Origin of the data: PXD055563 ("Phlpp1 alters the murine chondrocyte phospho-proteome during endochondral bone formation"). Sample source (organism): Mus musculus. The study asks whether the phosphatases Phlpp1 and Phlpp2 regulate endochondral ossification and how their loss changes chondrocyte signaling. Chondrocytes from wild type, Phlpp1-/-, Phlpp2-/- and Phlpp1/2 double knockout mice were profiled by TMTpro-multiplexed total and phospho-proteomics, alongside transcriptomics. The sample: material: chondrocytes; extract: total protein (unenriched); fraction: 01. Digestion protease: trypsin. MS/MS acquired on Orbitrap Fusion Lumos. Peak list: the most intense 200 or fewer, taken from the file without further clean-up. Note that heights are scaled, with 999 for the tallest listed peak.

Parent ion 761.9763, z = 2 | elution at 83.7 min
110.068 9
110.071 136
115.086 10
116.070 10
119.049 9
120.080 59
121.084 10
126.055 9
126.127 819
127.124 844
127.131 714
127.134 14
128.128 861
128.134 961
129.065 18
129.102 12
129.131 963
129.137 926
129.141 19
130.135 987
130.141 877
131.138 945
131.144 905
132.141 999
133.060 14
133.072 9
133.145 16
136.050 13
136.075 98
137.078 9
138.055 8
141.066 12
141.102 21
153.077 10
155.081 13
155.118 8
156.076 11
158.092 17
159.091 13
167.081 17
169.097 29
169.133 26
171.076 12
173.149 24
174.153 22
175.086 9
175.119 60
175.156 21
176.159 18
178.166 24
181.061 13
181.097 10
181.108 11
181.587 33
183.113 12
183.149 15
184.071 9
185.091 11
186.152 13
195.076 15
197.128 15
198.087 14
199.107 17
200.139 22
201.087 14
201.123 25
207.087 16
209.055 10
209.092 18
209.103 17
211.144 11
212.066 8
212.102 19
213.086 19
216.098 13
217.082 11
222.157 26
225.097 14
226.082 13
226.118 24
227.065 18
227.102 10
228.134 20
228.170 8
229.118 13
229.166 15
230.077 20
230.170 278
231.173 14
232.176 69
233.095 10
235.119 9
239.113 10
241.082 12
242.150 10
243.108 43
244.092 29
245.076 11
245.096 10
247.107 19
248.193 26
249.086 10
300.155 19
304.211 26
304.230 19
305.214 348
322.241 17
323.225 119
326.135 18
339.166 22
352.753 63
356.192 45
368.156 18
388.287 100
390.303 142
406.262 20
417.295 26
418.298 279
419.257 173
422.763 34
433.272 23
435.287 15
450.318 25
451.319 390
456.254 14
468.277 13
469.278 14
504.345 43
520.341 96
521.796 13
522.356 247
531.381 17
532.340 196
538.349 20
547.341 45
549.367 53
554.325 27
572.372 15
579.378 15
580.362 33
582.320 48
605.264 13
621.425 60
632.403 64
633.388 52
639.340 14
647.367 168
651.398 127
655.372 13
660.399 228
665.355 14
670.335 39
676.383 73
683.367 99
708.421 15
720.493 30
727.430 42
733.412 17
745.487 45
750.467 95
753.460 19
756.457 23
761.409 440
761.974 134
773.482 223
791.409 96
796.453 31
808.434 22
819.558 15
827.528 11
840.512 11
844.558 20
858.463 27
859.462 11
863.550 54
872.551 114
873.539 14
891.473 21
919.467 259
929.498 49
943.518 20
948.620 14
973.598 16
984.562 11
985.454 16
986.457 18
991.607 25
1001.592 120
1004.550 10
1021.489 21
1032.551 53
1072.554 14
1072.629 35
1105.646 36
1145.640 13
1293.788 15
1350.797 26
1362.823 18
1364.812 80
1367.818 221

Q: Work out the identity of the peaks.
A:
  132.141 reporter
  130.135 reporter
  129.131 reporter
  128.134 reporter
  131.138 reporter
  129.137 reporter
  131.144 reporter
  130.141 reporter
  128.128 reporter
  127.124 reporter
  126.127 reporter
  127.131 reporter
  451.319 y1
  305.214 intact tag
  418.298 b1
  522.356 y2
  660.399 b3
  773.482 b4
  532.340 b2
  390.303 a1
  761.974 prec++
  651.398 y3
  1001.592 b6
  872.551 b5
  750.467 y4
  632.403 a3
  863.550 y5
  633.388 y3-H2O
  745.487 a4
  356.192 NQL internal
  504.345 a2
  1105.646 y7
  1072.629 b7
  991.607 y6
  756.457 b4-NH3
  844.558 a5
  753.460 prec-NH3++
  300.155 VEA internal
  129.141 reporter
  973.598 y6-H2O
  133.145 reporter
  127.134 reporter
  984.562 b6-NH3

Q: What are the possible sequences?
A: {"(+304.21)-LNQLVEAK(+304.21)": 0.99}

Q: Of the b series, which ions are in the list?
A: b1, b2, b3, b4, b5, b6 and b7.